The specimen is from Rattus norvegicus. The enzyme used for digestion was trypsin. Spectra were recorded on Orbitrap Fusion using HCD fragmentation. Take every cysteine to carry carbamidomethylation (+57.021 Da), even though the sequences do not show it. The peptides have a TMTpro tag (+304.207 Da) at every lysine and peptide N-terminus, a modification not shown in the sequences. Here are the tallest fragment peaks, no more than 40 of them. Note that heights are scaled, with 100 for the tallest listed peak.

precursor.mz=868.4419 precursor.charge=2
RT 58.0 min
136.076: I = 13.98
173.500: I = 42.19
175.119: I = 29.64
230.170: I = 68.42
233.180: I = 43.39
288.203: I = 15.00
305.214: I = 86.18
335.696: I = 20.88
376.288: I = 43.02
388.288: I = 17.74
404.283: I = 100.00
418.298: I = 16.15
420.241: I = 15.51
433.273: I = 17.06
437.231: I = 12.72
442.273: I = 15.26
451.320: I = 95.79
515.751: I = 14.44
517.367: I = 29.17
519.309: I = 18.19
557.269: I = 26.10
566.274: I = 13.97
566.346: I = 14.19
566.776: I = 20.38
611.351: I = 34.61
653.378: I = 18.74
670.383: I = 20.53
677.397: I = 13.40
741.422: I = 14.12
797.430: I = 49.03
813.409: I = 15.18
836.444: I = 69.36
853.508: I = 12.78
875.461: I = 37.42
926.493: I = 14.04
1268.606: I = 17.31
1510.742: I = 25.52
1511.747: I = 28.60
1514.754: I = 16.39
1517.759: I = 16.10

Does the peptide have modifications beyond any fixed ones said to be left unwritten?
Yes. To be listed: oxidation on M4.

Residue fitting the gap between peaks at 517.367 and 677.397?
Observed difference: 160.030. Matching residue: cysteine (C) with carbamidomethylation. Residue mass: 160.031.

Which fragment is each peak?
{"451.320": "y1", "611.351": "y2", "797.430": "y3", "404.283": "b1", "517.367": "b2", "677.397": "b3", "1268.606": "y7-CH4SO", "875.461": "b5-CH4SO", "376.288": "a1", "836.444": "parent-CH4SO++", "305.214": "intact tag"}

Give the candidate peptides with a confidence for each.
VLCM(+15.99)DWCK (confidence 0.99)

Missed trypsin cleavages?
None present.

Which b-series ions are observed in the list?
b1, b2 and b3.

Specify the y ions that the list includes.
y1, y2 and y3.